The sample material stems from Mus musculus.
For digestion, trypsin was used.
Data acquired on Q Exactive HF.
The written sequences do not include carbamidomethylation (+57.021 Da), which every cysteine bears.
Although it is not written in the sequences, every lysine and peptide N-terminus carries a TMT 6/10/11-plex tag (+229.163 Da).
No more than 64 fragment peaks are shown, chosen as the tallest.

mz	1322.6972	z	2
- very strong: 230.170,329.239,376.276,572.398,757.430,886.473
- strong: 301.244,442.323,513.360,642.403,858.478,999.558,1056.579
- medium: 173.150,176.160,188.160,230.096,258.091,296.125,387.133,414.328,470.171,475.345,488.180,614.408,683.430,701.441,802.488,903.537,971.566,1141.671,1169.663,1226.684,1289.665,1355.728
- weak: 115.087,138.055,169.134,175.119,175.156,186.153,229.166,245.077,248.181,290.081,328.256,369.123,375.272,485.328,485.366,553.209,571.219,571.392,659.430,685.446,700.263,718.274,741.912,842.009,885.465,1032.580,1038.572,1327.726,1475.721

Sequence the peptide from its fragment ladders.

For precursor m/z 1322.6972 and charge 2+: neutral mass 2643.380 Da.

We read the y series from the C-terminus, starting from water plus a proton (19.018):
y1 376.276: +357.258 = K(+229.16)
y2 475.345: +99.069 = V
y3 572.398: +97.053 = P
y4 701.441: +129.043 = E
y5 802.488: +101.047 = T
y6 903.537: +101.049 = T
y7 1032.580: +129.043 = E
y9 1289.665: +257.085 = a gap that fits C(+57.02) + P, or E + Q (order open)
y11 1475.721: +186.056 = a gap that fits A + D, or E + G (order open)
Last y ion to MH+: 1168.67 = a gap of unknown composition

b series, N-terminal end first, starting from the mass of a proton (1.007):
b1 329.239: +328.232 = V with the terminal +229.16
b2 442.323: +113.084 = L/I
b3 513.360: +71.037 = A
b4 642.403: +129.043 = E
b5 757.430: +115.027 = a mass that would fit D
b6 886.473: +129.043 = E
b7 999.558: +113.085 = L/I
b8 1056.579: +57.021 = G
b9 1169.663: +113.084 = L/I
b10 1226.684: +57.021 = G
b11 1355.728: +129.044 = E

What the steps support is VLAE[115.027 Da]ELGLGE[257.085 Da]ETTEPVK; they leave the rest open. Read L as L or I.

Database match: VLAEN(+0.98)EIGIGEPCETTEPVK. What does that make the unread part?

The gap of 115.027 is N(+0.98), calculated 115.027.
The gap of 257.085 is PC(+57.02), calculated 257.083.
Peptide mass: 2643.372 Da (calculated).

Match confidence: 99%
Marked peaks:
y3	572.398
intact tag	230.170
b5	757.430
y1	376.276
b1	329.239
b6	886.473
b2	442.323
a1	301.244
b8	1056.579
b3	513.360
b4	642.403
b7	999.558
a6	858.478
internal EPC	387.133
y4	701.441
internal PC	258.091
y9	1289.665
y4-H2O	683.430
y5	802.488
b11	1355.728
y6	903.537
b9	1169.663
y2	475.345
internal PCET	488.180
b10	1226.684
a4	614.408
a2	414.328
a7	971.566
internal PC-CO	230.096
a9	1141.671
a3	485.366
internal EN(+0.98)	245.077
y7	1032.580
internal CE	290.081
y11	1475.721
internal EPC-H2O	369.123
internal PCETTE	718.274
a11	1327.726
b8-H2O	1038.572